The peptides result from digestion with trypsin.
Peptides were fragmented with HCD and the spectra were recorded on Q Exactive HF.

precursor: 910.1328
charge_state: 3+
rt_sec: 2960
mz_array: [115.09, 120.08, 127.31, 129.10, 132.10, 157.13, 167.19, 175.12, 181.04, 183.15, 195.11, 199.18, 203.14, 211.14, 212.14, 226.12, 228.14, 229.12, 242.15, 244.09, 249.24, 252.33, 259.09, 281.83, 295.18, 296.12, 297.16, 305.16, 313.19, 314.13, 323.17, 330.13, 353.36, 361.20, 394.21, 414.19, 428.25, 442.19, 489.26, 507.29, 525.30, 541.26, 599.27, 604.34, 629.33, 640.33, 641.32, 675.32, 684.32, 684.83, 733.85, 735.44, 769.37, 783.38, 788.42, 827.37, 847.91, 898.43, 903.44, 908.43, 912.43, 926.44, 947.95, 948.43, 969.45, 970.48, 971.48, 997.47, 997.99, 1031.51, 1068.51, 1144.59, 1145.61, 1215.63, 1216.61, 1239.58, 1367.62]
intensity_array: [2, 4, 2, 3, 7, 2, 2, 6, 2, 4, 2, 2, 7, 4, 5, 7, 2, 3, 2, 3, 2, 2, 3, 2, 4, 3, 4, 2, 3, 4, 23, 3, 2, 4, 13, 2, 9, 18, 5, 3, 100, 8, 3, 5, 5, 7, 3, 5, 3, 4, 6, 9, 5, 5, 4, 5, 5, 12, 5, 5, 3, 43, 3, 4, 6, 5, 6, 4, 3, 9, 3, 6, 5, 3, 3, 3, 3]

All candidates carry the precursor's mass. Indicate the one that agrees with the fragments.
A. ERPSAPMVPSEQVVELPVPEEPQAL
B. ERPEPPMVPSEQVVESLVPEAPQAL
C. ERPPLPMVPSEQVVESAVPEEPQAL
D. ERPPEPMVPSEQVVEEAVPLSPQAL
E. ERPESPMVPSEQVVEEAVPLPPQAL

Candidate E, ERPESPMVPSEQVVEEAVPLPPQAL. Totals of matched b and y ions: 6 for A, 3 for B, 4 for C, 3 for D and 18 for E.

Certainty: 0.99
Assignments:
mz,ion
132.10,y1
203.14,y2
428.25,y4
525.30,y5
735.44,y7
599.27,b5
827.37,b7
414.19,b7++
926.44,b8
1239.58,b11
1367.62,b12
684.32,b12++
733.85,b13++
783.38,b14++
847.91,b15++
912.43,b16++
947.95,b17++
997.47,b18++
1145.61,y11-H2O
908.43,b8-H2O
675.32,b12-H2O++
183.15,internal PL-CO
195.11,internal PP
211.14,internal PL
226.12,internal PQ
229.12,internal VE
259.09,internal EE
296.12,internal PES-H2O
297.16,internal PQA
314.13,internal PES
323.17,internal PPQ
330.13,internal EEA
394.21,internal PPQA
442.19,internal PSEQ
541.26,internal PSEQV
604.34,internal PLPPQA
640.33,internal PSEQVV
684.83,b12++ 13C